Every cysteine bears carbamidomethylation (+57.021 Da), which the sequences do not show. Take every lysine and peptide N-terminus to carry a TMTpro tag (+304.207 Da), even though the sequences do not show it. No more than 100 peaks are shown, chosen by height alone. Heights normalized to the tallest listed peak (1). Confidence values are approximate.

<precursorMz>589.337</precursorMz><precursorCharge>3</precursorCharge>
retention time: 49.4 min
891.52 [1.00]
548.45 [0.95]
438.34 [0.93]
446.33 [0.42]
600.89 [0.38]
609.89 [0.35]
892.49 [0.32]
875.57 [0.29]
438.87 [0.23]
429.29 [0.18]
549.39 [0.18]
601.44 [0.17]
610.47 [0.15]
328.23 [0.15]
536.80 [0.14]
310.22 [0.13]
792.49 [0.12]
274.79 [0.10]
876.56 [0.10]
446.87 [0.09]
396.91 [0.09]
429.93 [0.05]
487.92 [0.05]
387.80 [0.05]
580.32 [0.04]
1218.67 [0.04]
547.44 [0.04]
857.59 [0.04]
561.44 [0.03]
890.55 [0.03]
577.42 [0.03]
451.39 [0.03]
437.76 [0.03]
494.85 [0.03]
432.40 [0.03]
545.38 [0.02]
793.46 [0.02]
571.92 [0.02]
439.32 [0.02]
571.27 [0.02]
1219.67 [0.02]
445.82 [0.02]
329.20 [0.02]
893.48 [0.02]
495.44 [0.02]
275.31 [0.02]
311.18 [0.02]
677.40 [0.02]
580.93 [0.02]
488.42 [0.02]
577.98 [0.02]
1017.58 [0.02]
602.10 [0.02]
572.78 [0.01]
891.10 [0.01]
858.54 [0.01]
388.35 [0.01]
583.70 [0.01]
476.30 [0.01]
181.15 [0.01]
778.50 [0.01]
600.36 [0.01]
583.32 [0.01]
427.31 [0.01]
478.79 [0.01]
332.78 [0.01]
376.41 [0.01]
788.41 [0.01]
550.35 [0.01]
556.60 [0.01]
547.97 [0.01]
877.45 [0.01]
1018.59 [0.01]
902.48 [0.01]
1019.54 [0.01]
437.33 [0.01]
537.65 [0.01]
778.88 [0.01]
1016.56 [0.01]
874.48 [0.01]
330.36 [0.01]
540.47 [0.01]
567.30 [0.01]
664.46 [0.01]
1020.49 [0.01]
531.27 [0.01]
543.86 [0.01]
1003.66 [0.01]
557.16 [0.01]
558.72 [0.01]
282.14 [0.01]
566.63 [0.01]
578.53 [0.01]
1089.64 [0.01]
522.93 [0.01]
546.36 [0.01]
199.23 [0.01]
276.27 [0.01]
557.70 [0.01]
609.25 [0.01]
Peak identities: 451.39 y1; 548.45 y2; 274.79 y2^2; 875.57 y5; 438.34 y5^2; 487.92 y6^2; 577.42 b4; 792.49 b6; 396.91 b6^2; 891.52 b7; 446.33 b7^2; 494.85 b8^2; 545.38 b9^2; 1218.67 b10; 609.89 b10^2; 857.59 y5-H2O; 387.80 b6-H2O^2; 600.89 b10-H2O^2; 549.39 y2 isotope; 793.46 b6 isotope; 858.54 y5-H2O isotope; 876.56 y5 isotope; 892.49 b7 isotope; 1219.67 b10 isotope
Matches: {"AGSGSQVPTEPK": "99%"}
Elemental formula: C64[13C]14H130N16[15N]4O25; Organism: Homo sapiens; Measured neutral mass: 1764.989 Da

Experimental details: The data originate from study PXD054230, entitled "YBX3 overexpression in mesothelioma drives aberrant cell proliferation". Taxonomy: Homo sapiens. Sample conditions: material: cultured cells; extract: OOPS interface (RNA-bound proteins); mixed conditions: mesothelioma patient-derived cell lines 7T, 8T, 13T and healthy primary control cells. Proteolytic enzyme: trypsin. Acquisition details: instrument Orbitrap Fusion Lumos, fragmentation CID. Fragment tolerance: 0.5 m/z.